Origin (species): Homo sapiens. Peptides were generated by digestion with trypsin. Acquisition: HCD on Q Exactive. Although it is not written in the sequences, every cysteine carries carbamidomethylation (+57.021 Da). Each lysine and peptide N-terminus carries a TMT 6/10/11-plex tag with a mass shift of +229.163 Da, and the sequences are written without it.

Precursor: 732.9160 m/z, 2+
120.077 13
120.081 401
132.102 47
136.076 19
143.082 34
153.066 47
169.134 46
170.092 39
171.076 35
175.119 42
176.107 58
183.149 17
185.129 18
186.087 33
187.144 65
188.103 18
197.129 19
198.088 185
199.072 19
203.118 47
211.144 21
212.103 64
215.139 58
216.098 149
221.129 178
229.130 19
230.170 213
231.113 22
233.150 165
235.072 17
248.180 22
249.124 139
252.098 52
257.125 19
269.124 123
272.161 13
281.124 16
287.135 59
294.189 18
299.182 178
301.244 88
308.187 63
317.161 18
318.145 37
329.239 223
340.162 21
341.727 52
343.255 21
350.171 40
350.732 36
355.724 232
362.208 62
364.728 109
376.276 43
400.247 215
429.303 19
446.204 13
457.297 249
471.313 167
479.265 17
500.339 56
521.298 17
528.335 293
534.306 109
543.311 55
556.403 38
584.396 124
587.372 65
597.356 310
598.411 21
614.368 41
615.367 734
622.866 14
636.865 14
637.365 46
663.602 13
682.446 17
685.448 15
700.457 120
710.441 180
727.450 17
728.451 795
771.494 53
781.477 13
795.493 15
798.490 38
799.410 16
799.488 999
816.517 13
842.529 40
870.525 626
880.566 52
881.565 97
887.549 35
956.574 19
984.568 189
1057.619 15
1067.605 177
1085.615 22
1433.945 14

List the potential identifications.
VQASLAANTFTI
Confidence in the match: secure
Runners-up: -

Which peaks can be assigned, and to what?
b6 799.488
b5 728.451
b4 615.367
b7 870.525
imm(F) 120.081
b4-H2O 597.356
b3 528.335
b2 457.297
b1 329.239
tag ion 230.170
b8 984.568
int NT-H2O 198.088
b5-H2O 710.441
int TF-CO 221.129
b9-H2O 1067.605
y2 233.150
int NT 216.098
int TF 249.124
int QAS-H2O 269.124
a5 700.457
a1 301.244
a4 587.372
y3-H2O 362.208
int QAS 287.135
y2-H2O 215.139
a3 500.339
a6 771.494
y1 132.102
int TFT 350.171
a7 842.529
int AA 143.082
int AN 186.087
b9 1085.615
int TF-H2O 231.113
int AAN 257.125
a2 429.303
a8 956.574
int NT-CO 188.103
int LA 185.129
a9 1057.619
int ASL 272.161
b6-H2O 781.477

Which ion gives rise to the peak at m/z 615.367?
The identity of the m/z 615.367 peak is b4: the first 4 residues (VQAS), charge 1+.